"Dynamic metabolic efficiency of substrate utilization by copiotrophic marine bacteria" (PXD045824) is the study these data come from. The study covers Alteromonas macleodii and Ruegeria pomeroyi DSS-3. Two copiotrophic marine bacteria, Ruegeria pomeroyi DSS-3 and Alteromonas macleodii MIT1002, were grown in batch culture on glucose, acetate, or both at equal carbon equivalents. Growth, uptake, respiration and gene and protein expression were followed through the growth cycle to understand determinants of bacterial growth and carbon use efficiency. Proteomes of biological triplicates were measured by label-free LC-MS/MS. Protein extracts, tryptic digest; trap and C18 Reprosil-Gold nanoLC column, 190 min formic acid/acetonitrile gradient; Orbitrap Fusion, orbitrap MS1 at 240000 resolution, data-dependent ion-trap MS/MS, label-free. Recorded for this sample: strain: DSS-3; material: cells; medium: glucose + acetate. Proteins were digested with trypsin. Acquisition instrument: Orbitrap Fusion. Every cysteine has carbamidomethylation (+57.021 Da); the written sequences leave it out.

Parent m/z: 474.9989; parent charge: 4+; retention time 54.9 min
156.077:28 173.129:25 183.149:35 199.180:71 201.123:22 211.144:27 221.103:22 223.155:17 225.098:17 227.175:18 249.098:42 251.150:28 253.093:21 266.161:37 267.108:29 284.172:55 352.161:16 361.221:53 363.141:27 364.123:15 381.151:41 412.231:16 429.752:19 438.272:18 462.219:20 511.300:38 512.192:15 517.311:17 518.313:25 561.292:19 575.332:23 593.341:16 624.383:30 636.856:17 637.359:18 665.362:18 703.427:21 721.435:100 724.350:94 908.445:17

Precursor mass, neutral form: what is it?
1895.966 Da, from (m/z − 1.00728) × 4.

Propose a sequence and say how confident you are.
MNEHLTVVDHPLVQHK
Est. probability: 99%

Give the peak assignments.
y2-H2O 266.161
y2 284.172
VDH internal 352.161
y6++ 361.221
NEH-H2O internal 363.141
NEH internal 381.151
y3 412.231
y7++ 429.752
PLVQ internal 438.272
y4 511.300
b4 512.192
PLVQH internal 575.332
y5 624.383
y11++ 636.856
y11++ 13C 637.359
y6 721.435

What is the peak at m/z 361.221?
m/z 361.221 corresponds to y6++, i.e. the last 6 residues (PLVQHK), charge 2+.

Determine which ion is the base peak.
The ion observed at m/z 721.435 is y6. It represents the last 6 residues (PLVQHK), charge 1+.

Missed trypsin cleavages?
No missed sites.

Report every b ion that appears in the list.
b4.